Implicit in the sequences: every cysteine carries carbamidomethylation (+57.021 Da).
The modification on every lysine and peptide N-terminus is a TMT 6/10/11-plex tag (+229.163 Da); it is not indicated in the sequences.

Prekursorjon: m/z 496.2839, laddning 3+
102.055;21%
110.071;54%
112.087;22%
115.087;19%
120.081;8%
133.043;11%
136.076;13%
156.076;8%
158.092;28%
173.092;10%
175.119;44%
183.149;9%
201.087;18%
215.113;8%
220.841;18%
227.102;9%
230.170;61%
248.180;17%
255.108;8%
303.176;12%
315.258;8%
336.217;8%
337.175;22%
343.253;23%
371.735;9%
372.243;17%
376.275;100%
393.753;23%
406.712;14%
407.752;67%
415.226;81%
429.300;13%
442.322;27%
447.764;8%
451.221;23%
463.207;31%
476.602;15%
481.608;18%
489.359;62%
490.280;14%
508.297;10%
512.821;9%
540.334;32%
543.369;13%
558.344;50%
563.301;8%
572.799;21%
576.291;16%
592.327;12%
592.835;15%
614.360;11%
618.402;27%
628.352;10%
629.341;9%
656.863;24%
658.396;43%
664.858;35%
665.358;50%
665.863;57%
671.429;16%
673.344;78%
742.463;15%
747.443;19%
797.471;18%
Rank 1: LVTDRPLCAGR (very high, 99%)
Mods: only the fixed ones
Calculated mass: 1485.8289 Da
Precursor mass error: +0.7 ppm
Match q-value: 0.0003
Source protein: Thiamine-phosphate synthase (thiE, A0ABX6NDD4)
Organism: Oceanidesulfovibrio marinus
Measured neutral mass: 1485.830 Da
Termini: one end was not made by the enzyme
Fragment matches: y1 175.119 | y3 303.176 | y4 463.207 | y5 576.291 | y6 673.344 | y6++ 337.175 | y7++ 415.226 | y10++ 572.799 | b1 343.253 | b2 442.322 | b3 543.369 | b4 658.396 | b5++ 407.752 | b7++ 512.821 | b8++ 592.835 | b9++ 628.352 | b10++ 656.863 | y1-NH3 158.092 | y2-NH3 215.113 | y7-NH3++ 406.712 | b5-NH3 797.471 | b6-NH3++ 447.764 | a1 315.258 | precursor-H2O+++ 490.280 | imm(R-NH3) 112.087 | imm(C(cam)) 133.043 | intact tag 230.170

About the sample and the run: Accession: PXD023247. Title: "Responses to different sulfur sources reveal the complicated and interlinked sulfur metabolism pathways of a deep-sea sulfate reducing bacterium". The sample comes from Oceanidesulfovibrio marinus. Proteins were subjected to digestion with trypsin. The instrument was Q Exactive Plus, and the fragmentation method was HCD.